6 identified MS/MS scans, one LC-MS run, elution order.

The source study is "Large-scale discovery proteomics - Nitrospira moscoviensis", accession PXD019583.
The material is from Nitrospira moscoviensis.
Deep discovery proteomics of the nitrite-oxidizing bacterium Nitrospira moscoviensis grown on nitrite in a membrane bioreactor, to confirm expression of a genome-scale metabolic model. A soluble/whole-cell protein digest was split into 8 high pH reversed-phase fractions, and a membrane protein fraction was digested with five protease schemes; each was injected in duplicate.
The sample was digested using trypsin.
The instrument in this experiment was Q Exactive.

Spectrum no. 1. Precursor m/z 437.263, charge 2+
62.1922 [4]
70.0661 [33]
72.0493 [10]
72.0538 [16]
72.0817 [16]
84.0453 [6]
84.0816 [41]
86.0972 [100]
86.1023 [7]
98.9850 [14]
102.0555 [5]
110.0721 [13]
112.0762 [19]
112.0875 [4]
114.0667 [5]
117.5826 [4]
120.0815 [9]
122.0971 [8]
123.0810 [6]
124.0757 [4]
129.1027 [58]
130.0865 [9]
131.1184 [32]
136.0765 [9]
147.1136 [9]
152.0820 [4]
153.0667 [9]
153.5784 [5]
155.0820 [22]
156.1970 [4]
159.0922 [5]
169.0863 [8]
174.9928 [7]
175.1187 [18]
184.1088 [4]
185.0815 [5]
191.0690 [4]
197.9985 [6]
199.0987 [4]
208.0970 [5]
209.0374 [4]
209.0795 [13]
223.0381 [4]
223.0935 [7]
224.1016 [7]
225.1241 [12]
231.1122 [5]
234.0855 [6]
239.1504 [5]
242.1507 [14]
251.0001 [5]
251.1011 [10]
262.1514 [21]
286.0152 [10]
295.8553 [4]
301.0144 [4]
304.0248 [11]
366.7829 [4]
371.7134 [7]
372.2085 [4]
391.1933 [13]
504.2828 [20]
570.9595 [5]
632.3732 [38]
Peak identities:
y1 175.1187
y2 262.1514
y3 391.1933
y4 504.2828
y5 632.3732
b2 242.1507
y6-H2O(2+) 371.7134
y6-NH3(2+) 372.2085
b2-NH3 225.1241
E-H2O immonium 84.0453
K-NH3 immonium 84.0816
L/I immonium 86.0972
E immonium 102.0555
R-NH3 immonium 112.0875
Rank 1: LQKIESR (99%)
Formula: C37H68N12O12

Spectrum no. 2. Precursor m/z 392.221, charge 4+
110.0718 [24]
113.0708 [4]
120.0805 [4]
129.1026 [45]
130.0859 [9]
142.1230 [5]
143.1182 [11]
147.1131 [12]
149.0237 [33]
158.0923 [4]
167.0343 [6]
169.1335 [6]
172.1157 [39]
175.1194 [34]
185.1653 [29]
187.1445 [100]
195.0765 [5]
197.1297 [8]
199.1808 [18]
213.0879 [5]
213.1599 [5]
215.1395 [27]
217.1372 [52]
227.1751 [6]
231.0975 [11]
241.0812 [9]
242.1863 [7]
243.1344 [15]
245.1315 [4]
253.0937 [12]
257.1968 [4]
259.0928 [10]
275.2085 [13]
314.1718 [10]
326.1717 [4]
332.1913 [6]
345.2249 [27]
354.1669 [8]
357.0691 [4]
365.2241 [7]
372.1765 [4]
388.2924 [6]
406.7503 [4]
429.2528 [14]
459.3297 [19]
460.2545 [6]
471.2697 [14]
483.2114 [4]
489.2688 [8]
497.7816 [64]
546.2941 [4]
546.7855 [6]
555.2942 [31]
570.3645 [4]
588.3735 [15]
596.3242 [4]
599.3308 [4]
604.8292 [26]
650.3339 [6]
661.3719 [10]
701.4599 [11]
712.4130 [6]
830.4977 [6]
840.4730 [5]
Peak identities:
y1 175.1194
y3 345.2249
y4 460.2545
y6(2+) 365.2241
y7(2+) 429.2528
y8(2+) 497.7816
y8(3+) 332.1913
y9(2+) 555.2942
y10(2+) 604.8292
y11(2+) 661.3719
b2 245.1315
y1-NH3 158.0923
y5-NH3 599.3308
y6-NH3 712.4130
y7-NH3 840.4730
y8-NH3(2+) 489.2688
y9-H2O(2+) 546.2941
y9-NH3(2+) 546.7855
a2 217.1372
H immonium 110.0718
Rank 1: MILVDHQIRDAVR (99%)
Formula: C67H116N22O19S
Likely also present: TLEELEALKK/3 at m/z 391.90, with y1 147.1131, b2 215.1395, y2 275.2085, y3 388.2924, y4 459.3297, y5 588.3735, y6 701.4599, y7 830.4977

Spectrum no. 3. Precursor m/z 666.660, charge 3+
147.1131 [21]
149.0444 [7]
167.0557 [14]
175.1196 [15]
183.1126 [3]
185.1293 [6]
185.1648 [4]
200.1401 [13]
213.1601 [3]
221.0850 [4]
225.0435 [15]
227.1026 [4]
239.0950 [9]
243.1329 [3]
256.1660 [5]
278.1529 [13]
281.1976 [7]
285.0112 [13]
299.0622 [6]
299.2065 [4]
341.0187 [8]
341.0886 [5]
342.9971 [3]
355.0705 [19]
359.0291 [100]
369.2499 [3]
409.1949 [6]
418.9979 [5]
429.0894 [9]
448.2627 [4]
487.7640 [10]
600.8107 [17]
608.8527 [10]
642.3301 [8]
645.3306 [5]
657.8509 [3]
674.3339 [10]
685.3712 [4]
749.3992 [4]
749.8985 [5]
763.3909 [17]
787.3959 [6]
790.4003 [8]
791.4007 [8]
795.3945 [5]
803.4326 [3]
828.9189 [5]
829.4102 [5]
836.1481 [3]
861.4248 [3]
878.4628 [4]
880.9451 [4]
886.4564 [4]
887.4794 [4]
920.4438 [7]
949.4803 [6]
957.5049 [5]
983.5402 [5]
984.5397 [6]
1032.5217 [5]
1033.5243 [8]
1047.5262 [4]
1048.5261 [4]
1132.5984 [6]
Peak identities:
y1 147.1131
y2 278.1529
y3 409.1949
b8(2+) 487.7640
b10(2+) 600.8107
b11(2+) 674.3339
b13(2+) 795.3945
b7-NH3 886.4564
precursor-CH4SO(3+) 645.3306
Rank 1: RLREQGYAPEM[+15.9949]IEMMK (90%)
Formula: C84H140N24O26S3

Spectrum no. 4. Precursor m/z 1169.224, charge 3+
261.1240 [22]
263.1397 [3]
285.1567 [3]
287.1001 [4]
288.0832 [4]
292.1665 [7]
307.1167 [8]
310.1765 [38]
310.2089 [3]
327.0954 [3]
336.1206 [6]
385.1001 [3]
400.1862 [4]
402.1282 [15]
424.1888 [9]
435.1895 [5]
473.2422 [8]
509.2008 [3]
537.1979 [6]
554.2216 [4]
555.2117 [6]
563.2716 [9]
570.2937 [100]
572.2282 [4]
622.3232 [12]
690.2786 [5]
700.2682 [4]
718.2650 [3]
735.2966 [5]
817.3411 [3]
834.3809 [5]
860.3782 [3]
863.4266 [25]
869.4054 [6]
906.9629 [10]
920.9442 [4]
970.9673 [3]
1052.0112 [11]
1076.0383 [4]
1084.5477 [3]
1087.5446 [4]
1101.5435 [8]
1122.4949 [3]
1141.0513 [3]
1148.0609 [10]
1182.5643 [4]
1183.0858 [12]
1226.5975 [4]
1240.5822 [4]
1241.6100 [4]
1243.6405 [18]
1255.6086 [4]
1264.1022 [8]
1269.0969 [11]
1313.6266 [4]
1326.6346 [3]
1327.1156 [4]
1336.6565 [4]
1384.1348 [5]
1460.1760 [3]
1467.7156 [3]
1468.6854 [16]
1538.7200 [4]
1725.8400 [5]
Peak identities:
y2 310.1765
y3 473.2422
y4 570.2937
y7 869.4054
y14(2+) 906.9629
y19(2+) 1148.0609
y22(2+) 1336.6565
y24(2+) 1467.7156
b3 285.1567
b4 400.1862
b6 572.2282
b7 735.2966
b26(2+) 1468.6854
y2-H2O 292.1665
b6-H2O 554.2216
b6-NH3 555.2117
b7-NH3 718.2650
b8-NH3 817.3411
b26-NH3(2+) 1460.1760
int(PY) 261.1240
int(YV) 263.1397
int(NDG) 287.1001
int(DGD) 288.0832
int(GDY) 336.1206
int(NDGD) 402.1282
int(PYY) 424.1888
int(GDYV) 435.1895
int(YRGW) 563.2716
Rank 1: GINDGDYVYVDGNPVDRPYRGWKPSDPYYK (90%)
Formula: C160H225N41O49

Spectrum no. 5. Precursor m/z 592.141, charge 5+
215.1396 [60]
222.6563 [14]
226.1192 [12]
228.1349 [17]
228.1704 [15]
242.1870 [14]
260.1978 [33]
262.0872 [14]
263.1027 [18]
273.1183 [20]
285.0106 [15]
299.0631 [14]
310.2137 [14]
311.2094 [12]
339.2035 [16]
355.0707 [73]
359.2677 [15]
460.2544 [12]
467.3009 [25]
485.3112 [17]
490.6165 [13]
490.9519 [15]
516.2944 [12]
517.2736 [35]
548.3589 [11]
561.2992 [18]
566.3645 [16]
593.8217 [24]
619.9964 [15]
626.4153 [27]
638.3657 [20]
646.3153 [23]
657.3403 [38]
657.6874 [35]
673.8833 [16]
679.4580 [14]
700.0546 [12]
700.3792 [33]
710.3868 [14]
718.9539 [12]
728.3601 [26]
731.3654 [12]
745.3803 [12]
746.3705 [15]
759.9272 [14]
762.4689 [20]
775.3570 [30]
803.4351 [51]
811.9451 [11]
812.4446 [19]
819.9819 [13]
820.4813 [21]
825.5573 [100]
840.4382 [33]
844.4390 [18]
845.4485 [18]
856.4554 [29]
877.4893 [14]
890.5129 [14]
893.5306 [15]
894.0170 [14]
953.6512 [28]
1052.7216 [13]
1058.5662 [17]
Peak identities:
y2 260.1978
y3 359.2677
y8 825.5573
y9 953.6512
y10 1052.7216
y12(2+) 626.4153
y14(2+) 718.9539
y15(2+) 762.4689
y16(2+) 819.9819
b2 215.1396
b9 1058.5662
y2-H2O 242.1870
b3-H2O 310.2137
int(PAG) 226.1192
int(SGQ) 273.1183
int(PAGL) 339.2035
int(PAGLK) 467.3009
int(PAGLKV) 566.3645
y16(2+) isotope 820.4813
Rank 1: LTINM[+15.9949]VDRVLFDSGQAQVKPAGLKVLK (90%)
Formula: C132H226N36O38S

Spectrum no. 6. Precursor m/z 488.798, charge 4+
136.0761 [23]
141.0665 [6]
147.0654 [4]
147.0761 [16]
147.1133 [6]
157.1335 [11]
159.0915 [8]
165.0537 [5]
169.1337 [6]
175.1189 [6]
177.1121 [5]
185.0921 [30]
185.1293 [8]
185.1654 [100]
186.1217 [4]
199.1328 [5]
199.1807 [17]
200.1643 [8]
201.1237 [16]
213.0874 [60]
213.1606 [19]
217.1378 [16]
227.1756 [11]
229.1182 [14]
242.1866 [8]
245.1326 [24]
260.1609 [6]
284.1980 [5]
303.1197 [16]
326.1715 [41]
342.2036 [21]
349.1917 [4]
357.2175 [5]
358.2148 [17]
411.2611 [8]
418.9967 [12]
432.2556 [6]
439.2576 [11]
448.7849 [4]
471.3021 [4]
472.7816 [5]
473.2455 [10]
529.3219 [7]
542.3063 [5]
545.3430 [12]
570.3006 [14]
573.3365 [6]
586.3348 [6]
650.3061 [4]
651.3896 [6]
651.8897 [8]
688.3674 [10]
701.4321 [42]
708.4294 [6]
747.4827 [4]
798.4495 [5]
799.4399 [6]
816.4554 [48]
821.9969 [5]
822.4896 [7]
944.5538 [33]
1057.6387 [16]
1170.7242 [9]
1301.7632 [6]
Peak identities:
y1 147.1133
y3 432.2556
y4 545.3430
y6 701.4321
y7 816.4554
y8 944.5538
y8(2+) 472.7816
y9 1057.6387
y9(2+) 529.3219
y10 1170.7242
y11 1301.7632
y11(2+) 651.3896
b2 213.1606
y7-H2O 798.4495
y7-NH3 799.4399
a2 185.1654
int(IPD) 326.1715
int(DLI) 342.2036
int(LIM) 358.2148
int(IPDL) 439.2576
int(LIML) 471.3021
int(DLIM) 473.2455
int(PDLIM) 570.3006
y11(2+) isotope 651.8897
Rank 1: VIPDLIMLLKDGVLREK (99%)
Formula: C89H158N22O24S